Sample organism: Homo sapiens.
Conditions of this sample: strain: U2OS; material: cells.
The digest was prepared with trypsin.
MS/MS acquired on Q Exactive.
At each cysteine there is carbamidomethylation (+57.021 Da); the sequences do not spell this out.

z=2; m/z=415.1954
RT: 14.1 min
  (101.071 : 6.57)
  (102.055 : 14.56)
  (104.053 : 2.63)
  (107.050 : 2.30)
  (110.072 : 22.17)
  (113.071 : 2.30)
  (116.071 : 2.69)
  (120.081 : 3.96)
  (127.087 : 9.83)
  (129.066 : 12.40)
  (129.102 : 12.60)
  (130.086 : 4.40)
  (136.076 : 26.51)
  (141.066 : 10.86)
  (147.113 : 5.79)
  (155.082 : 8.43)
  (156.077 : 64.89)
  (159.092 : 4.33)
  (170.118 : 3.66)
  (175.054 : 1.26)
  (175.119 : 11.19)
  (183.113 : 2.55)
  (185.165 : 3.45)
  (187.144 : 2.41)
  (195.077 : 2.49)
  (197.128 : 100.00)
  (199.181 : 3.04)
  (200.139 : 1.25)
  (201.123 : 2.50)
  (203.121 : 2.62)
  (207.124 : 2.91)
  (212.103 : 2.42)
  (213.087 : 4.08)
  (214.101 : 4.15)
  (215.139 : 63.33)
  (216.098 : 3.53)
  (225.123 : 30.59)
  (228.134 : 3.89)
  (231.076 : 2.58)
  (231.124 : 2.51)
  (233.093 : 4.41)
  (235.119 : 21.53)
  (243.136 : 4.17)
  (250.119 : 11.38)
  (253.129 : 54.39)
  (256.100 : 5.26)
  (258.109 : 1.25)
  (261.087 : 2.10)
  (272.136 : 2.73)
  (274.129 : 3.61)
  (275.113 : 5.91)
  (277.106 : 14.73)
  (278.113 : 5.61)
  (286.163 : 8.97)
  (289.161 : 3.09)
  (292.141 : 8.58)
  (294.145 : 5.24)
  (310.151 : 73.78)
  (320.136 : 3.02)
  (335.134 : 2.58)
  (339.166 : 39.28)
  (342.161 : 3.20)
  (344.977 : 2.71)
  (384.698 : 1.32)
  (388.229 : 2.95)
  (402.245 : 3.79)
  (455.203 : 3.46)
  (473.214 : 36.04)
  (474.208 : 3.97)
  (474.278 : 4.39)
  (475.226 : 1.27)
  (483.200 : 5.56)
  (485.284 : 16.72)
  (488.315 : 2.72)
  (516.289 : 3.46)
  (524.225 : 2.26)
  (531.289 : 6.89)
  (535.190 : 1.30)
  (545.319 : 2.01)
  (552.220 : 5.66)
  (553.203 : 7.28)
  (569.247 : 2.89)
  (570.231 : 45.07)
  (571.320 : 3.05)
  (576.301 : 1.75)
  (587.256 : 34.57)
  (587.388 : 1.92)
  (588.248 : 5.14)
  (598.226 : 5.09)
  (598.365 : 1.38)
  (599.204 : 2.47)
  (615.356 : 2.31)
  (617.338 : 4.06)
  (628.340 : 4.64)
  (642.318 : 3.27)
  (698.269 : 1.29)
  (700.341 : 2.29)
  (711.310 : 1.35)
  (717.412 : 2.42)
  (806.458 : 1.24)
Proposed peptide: ELNYGPH
How sure: very strong, 99%
Other possibilities: nothing close
Formula: C37H52N10O12
Theoretical neutral mass: 828.3766 Da
Error: -0.4 ppm
Bonds covered: 6 of 6
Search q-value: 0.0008
Precursor neutral mass: 828.376 Da
Specificity: one end was not made by the enzyme
Residues the ladder does not order: none
Peaks accounted for:
y1	156.077
y2	253.129
y3	310.151
y4	473.214
y5	587.256
y6	700.341
b2	243.136
y2-H2O	235.119
y3-H2O	292.141
y4-H2O	455.203
y5-NH3	570.231
y6-NH3^2	342.161
b2-H2O	225.123
b3-H2O	339.166
a1	102.055
a2	215.139
internal GP-CO	127.087
internal GP	155.082
internal LN-CO	200.139
internal LN	228.134
internal NY-CO	250.119
internal NY	278.113
internal NYG	335.134
imm H	110.072
imm Y	136.076